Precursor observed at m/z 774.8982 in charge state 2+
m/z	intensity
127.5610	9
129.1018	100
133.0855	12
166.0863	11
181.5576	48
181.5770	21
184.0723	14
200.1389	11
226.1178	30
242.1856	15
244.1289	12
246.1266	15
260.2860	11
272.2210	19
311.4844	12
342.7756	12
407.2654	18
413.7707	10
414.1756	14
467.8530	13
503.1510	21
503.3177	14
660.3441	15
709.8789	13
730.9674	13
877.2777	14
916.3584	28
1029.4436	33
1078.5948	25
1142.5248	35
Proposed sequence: EFHGLGDC[Carbamidomethyl]IIKIF
Reliability: near certain, 99%
PTMs: carbamidomethylation on C8
Monoisotopic mass: 1547.7806 Da
Share of listed intensity explained: 29%
Backbone bonds with an ion: 6 of 12
Protein match: ADP/ATP translocase 1 (SLC25A4, P12235)
Organism: Homo sapiens
Order not fixed by the main ion series: E1-H3, L5-C8, K11-I12
Peak labels: 166.09 y1; 407.27 y3; 414.18 b3; 503.32 y4-NH3; 916.36 b8; 1029.44 b9; 1078.59 y9; 1142.52 b10

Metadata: organism=Homo sapiens. Digested with chymotrypsin. Fragment spectra were generated by HCD and measured on Orbitrap Eclipse.